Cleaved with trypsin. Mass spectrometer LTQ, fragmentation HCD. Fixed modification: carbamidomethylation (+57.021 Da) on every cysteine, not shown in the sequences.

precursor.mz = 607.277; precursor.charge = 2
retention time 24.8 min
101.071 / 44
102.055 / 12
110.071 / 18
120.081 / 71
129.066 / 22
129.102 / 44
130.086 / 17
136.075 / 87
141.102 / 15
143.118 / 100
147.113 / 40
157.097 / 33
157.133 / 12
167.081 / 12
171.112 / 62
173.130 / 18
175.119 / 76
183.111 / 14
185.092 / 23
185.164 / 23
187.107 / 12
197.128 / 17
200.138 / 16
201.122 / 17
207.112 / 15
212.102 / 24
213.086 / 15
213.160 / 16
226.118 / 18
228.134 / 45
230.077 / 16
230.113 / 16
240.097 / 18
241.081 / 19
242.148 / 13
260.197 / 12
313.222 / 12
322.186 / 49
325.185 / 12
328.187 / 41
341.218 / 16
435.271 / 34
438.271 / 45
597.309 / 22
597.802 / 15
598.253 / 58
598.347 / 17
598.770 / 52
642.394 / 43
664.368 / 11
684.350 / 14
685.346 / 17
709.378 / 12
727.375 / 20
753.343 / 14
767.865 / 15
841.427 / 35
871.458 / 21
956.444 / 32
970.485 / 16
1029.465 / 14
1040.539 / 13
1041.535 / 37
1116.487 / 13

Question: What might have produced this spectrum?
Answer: QEDNEYIFR, probability 0.99

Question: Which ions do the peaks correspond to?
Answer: 101.071 a1, 102.055 imm(E), 120.081 imm(F), 136.075 imm(Y), 175.119 y1, 230.113 a2, 240.097 b2-H2O, 241.081 b2-NH3, 322.186 y2, 435.271 y3, 727.375 y5, 841.427 y6, 956.444 y7